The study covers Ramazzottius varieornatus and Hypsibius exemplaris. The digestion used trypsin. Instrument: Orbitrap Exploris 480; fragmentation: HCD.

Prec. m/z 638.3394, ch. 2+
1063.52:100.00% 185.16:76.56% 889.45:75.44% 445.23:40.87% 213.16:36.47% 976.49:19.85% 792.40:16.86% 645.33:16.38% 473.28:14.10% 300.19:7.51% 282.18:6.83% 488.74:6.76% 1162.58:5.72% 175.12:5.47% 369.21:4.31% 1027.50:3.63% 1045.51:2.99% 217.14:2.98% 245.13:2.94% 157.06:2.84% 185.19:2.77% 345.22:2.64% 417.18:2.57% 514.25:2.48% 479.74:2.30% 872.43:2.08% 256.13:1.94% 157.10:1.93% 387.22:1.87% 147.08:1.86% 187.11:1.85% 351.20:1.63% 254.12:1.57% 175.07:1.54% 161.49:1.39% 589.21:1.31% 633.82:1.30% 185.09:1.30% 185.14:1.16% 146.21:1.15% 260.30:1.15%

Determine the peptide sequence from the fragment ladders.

Precursor record: m/z 638.3394 | charge 2+ | neutral mass 1274.664 Da.

Stepping through the y ions from the C-terminus, beginning from water plus a proton (19.018):
y1 175.12: +156.10 = R
y3 345.22: +170.10 = a gap that could be A + V, or G + L/I
y4 473.28: +128.06 = Q
y6 645.33: +172.05 = a gap that could be D + G
y7 792.40: +147.07 = F
y8 889.45: +97.05 = P
y9 976.49: +87.04 = S
y10 1063.52: +87.03 = S
y11 1162.58: +99.06 = V
Remainder from the last y ion to MH+: 113.09 = L/I

With a proton (1.007) as the starting point, the b ladder from the N-terminus reads:
b2 213.16: +212.15 = a gap that could be L/I + V
b3 300.19: +87.03 = S
b4 387.22: +87.03 = S

These singly charged ions give only part of the sequence: LVSSPF(172.05 Da)Q(170.10 Da)R. Each L may be isoleucine.

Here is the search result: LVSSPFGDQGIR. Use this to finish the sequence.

- GD: calculated 172.048, observed 172.05
- GI: calculated 170.106, observed 170.10
Its calculated mass is 1274.662 Da, and the precursor gives 1274.664.

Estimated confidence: 0.99
Peak annotations: 175.12 [y1]; 345.22 [y3]; 473.28 [y4]; 645.33 [y6]; 792.40 [y7]; 889.45 [y8]; 445.23 [y8^2+]; 976.49 [y9]; 488.74 [y9^2+]; 1063.52 [y10]; 1162.58 [y11]; 213.16 [b2]; 300.19 [b3]; 387.22 [b4]; 872.43 [y8-NH3]; 479.74 [y9-H2O^2+]; 1045.51 [y10-H2O]; 282.18 [b3-H2O]; 369.21 [b4-H2O]; 185.16 [a2]; 147.08 [int. SS-CO]; 157.06 [int. SS-H2O]; 157.10 [int. SP-CO]; 175.07 [int. SS]; 185.09 [int. SP]; 187.11 [int. VS]; 217.14 [int. PF-CO]; 245.13 [int. PF]; 417.18 [int. PFGD]